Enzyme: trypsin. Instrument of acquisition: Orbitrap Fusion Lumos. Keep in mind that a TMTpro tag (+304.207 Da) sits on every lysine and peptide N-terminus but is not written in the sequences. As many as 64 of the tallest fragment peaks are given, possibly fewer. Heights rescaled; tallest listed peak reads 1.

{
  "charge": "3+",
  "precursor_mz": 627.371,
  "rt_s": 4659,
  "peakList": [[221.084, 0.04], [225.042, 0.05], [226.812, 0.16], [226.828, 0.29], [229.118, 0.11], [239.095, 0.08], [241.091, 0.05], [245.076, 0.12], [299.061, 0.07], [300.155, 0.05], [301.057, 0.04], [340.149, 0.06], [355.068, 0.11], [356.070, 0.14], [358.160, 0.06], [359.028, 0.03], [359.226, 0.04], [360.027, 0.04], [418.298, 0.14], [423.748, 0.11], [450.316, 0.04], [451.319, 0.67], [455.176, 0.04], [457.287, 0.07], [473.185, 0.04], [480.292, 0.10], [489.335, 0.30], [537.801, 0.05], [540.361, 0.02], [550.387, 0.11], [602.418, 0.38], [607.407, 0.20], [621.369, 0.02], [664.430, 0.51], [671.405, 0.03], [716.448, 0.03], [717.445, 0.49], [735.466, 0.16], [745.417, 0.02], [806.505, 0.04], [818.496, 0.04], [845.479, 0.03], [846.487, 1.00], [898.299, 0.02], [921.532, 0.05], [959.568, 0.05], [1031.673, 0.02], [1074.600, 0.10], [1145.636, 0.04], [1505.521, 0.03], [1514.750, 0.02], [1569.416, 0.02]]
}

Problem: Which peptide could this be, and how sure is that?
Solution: LALDEIN(+0.98)AAGGVK
Confidence: 0.99
Alternative assignments: none

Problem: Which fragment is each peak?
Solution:
mz,ion
229.118,LD internal
245.076,DE internal
300.155,ALD internal
340.149,LDE-H2O internal
358.160,LDE internal
418.298,b_1
451.319,y_1
473.185,DEIN(+0.98) internal
489.335,b_2
550.387,y_2
602.418,b_3
607.407,y_3
621.369,p-H2O+++
664.430,y_4
717.445,b_4
735.466,y_5
806.505,y_6
818.496,a_5
846.487,b_5
921.532,y_7
959.568,b_6
1074.600,b_7
1145.636,b_8

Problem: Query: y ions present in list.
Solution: y1, y2, y3, y4, y5, y6 and y7.

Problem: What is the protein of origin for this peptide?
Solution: Branched-chain amino acid ABC transporter, amino acid-binding protein (Bd3385, Q6MHZ9), residues 50 to 62.

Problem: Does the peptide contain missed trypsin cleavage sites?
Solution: None.

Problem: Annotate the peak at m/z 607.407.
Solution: The ion at m/z 607.407 is y_3, corresponding to the last 3 residues (GVK), charge 1+.